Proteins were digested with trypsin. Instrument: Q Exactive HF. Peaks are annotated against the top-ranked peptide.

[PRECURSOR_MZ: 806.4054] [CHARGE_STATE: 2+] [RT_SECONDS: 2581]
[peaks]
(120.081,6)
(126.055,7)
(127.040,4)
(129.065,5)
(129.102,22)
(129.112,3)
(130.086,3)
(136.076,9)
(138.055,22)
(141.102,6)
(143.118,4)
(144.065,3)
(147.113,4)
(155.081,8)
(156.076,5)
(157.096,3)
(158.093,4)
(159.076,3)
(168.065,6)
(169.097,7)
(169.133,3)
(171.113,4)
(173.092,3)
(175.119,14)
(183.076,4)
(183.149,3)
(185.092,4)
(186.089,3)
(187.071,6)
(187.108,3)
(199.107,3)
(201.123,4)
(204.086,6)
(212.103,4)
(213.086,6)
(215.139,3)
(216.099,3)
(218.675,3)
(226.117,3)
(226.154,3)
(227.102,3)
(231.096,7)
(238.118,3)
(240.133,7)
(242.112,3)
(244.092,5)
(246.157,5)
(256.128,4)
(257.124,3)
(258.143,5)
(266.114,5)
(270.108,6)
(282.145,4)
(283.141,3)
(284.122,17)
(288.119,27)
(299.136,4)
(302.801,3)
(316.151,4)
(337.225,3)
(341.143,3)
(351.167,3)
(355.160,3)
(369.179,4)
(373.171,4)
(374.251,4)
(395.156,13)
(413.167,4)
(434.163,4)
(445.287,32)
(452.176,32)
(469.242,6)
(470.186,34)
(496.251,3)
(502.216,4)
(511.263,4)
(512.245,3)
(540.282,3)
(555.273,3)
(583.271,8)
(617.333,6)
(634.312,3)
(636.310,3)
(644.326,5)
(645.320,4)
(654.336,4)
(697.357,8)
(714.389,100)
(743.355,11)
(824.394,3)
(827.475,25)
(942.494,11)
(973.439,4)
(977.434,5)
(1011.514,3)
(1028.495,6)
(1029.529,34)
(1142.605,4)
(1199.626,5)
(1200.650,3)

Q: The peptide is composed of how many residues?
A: It contains 16 residues.

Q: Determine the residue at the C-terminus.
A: Residue: arginine (R).

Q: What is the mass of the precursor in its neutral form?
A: With 1.00728 as the proton mass, (m/z − 1.00728) × 2 = 1610.796 Da.

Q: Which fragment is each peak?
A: 175.119 y1; 246.157 y2; 374.251 y3; 445.287 y4; 617.333 y6; 714.389 y7; 827.475 y8; 942.494 y9; 1029.529 y10; 1142.605 y11; 1199.626 y12; 183.076 b2; 284.122 b3; 413.167 b4; 470.186 b5; 583.271 b6; 158.093 y1-17; 697.357 y7-17; 1011.514 y10-18; 266.114 b3-18; 395.156 b4-18; 452.176 b5-18; 155.081 a2; 256.128 a3; 555.273 a6; 143.118 int(GL-28); 159.076 int(EG-28); 171.113 int(GL); 173.092 int(AT); 187.071 int(EG); 201.123 int(LS); 213.086 int(TE-18); 231.096 int(TE); 240.133 int(GLS-18); 244.092 int(GDA); 258.143 int(GLS); 270.108 int(PGD); 288.119 int(TEG); 316.151 int(LSD); 341.143 int(PGDA); 373.171 int(GLSD); 469.242 int(PGDAK); 129.112 imm R

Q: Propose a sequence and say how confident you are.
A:
1. (-17.03)-QATEGLSDIPGDAKAR	0.99

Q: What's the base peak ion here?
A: The peak at m/z 714.389 comes from y7, that is, the last 7 residues (PGDAKAR), charge 1+.

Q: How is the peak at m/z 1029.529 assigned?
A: m/z 1029.529 = y10; the last 10 residues (SDIPGDAKAR), charge 1+.